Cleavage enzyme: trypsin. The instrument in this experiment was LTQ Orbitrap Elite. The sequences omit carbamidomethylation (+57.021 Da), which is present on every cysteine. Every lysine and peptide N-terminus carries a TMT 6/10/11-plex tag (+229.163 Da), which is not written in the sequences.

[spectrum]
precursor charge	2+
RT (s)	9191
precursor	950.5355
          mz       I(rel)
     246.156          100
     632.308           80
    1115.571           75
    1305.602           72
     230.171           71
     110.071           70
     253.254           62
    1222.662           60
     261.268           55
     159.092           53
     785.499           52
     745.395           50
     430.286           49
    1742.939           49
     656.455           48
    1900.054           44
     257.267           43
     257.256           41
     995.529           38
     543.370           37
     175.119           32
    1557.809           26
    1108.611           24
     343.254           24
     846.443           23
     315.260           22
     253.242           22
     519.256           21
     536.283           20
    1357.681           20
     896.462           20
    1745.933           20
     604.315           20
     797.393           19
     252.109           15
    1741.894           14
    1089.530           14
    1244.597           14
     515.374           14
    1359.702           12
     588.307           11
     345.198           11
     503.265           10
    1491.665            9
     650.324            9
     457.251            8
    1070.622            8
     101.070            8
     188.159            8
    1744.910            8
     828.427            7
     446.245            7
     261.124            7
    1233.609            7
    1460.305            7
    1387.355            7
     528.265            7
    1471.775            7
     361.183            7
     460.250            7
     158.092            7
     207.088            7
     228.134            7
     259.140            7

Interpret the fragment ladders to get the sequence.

The precursor ion (m/z 950.5355, charge 2+) has a neutral mass of 1899.056 Da.

We read the y series from the C-terminus, starting from water plus a proton (19.018):
y1 175.119: +156.101 = R
y2 246.156: +71.037 = A
y3 361.183: +115.027 = D
y4 460.250: +99.067 = V
y5 588.307: +128.057 = Q
y(n) 1115.571: +527.264 = unidentified residues
y(n) 1557.809: +442.238 = unidentified residues
MH+ minus the last y ion: 342.25 = L/I with the terminal +229.16

We read the b series from the N-terminus, starting from a proton (1.007):
b1 343.254: +342.247 = L/I with the terminal +229.16
b2 430.286: +87.032 = S
b3 543.370: +113.084 = L/I
b4 656.455: +113.085 = L/I
b5 785.499: +129.044 = E
b(n) 1070.622: +285.123 = unidentified residues

Across the two ladders, b 1070.622 to the complement of y 588.307: 242.14 = a gap that could be E + L/I

Putting the steps together: LSLLE<285.123><242.14>QVDAR. This is not a full sequence. L = Leu or Ile.

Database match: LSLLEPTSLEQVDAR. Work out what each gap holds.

PTS accounts for the 285.123 gap (calc. 285.132).
LE accounts for the 242.14 gap (calc. 242.127).
Peptide mass: 1899.052 Da (calculated).

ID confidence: 0.99
Interpreted peaks: 101.070 [Imm-Q]; 158.092 [y1-NH3]; 175.119 [y1]; 230.171 [tag ion]; 246.156 [y2]; 315.260 [a1]; 343.254 [b1]; 361.183 [y3]; 430.286 [b2]; 460.250 [y4]; 515.374 [a3]; 528.265 [int(PTSLE)]; 543.370 [b3]; 588.307 [y5]; 656.455 [b4]; 785.499 [b5]; 1070.622 [b8]; 1115.571 [y10]; 1557.809 [y14]; 1900.054 [prec]
Probable second peptide in the scan: DTGEITQDTDWHNIVVFNPYTR/3 at m/z 950.80, with 446.245 [b2]; 503.265 [b3]; 536.283 [y4]; 632.308 [b4]; 650.324 [y5]; 745.395 [b5]; 797.393 [y6]; 846.443 [b6]; 896.462 [y7]; 995.529 [y8]; 1089.530 [b8]; 1108.611 [y9]; 1222.662 [y10]; 1305.602 [b10]